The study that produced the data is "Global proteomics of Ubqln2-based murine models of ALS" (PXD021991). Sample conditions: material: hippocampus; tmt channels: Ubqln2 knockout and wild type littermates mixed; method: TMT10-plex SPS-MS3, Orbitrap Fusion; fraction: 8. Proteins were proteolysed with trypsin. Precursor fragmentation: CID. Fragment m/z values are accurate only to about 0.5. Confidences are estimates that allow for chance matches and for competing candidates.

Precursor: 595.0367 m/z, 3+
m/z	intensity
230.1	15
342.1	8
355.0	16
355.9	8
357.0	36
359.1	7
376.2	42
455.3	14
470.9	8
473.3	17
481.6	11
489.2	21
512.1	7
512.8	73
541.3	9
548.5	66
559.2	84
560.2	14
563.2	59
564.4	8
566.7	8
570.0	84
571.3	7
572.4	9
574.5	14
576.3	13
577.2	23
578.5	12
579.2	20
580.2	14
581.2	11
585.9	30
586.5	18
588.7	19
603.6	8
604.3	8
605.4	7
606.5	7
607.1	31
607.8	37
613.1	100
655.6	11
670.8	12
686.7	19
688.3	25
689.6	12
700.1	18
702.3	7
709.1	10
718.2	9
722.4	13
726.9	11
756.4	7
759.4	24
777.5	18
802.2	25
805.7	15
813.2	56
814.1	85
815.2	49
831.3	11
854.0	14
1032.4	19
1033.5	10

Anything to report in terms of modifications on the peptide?
Yes, it carries a TMT 6/10/11-plex tag on the N-terminus, a TMT 6/10/11-plex tag on K7 and a TMT 6/10/11-plex tag on K10.

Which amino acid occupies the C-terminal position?
Lysine, i.e. K.

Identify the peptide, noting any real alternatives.
  [TMT6plex]-TLDEAPK[TMT6plex]PPK[TMT6plex] (confidence 99%)

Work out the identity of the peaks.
[(613.1, "y7++"), (559.2, "b3"), (512.8, "y5++"), (548.5, "y6++"), (376.2, "y1"), (607.8, "b7++"), (688.3, "b4"), (759.4, "b5"), (473.3, "y2"), (560.2, "b3 isotope"), (670.8, "y8++"), (726.9, "y9++"), (541.3, "b3-H2O"), (359.1, "y1-NH3")]

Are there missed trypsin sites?
No, none.